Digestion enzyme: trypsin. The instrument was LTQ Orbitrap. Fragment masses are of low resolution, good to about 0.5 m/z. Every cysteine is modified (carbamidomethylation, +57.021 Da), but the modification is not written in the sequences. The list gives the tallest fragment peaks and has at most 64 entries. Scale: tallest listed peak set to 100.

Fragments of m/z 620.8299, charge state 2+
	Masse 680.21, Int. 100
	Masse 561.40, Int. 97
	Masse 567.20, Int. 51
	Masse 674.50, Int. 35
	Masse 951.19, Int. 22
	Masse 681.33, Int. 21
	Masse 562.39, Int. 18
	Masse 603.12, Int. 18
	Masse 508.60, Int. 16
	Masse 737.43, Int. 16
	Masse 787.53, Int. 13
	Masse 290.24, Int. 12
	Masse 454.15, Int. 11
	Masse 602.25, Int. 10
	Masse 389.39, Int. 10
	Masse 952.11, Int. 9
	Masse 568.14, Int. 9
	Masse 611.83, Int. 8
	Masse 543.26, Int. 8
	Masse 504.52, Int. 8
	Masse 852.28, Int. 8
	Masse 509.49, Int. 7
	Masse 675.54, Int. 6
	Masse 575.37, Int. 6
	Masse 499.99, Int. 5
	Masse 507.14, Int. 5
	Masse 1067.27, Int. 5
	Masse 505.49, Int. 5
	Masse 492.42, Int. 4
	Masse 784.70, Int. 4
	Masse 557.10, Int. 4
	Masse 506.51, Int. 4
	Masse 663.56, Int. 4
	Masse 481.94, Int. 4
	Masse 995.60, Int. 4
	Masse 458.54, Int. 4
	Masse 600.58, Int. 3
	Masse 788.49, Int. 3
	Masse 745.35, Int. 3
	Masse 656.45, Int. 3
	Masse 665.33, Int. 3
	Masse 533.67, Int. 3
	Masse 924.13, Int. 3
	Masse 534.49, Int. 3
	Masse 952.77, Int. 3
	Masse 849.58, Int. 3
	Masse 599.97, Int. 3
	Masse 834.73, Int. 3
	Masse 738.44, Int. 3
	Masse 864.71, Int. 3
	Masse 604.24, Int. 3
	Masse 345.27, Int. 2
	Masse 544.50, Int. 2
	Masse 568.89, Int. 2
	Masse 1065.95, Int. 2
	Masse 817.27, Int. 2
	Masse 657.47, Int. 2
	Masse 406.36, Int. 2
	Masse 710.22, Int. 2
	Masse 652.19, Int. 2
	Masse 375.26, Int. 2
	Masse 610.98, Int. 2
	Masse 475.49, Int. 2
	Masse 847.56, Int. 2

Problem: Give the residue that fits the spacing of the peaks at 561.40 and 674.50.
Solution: A residue mass of 113.08, that of leucine or isoleucine (L/I), matches the observed gap of 113.10.

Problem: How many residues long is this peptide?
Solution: Residues: 11.

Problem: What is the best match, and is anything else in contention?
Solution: (-17.03)-QITQLLGDVDR
ID confidence: confident

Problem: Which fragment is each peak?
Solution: 290.24 -> y(2), 389.39 -> y(3), 454.15 -> b(4), 543.26 -> y(5)-H2O, 561.40 -> y(5), 562.39 -> y(5) 13C, 567.20 -> b(5), 568.14 -> b(5) 13C, 656.45 -> y(6)-H2O, 663.56 -> b(6)-NH3, 674.50 -> y(6), 675.54 -> y(6) 13C, 680.21 -> b(6), 681.33 -> b(6) 13C, 737.43 -> b(7), 738.44 -> b(7) 13C, 787.53 -> y(7), 788.49 -> y(7) 13C

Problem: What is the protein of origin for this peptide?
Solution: 2,3-bisphosphoglycerate-independent phosphoglycerate mutase (LEL_01746, A0A169YII6, Akanthomyces lecanii), residues 275 to 285.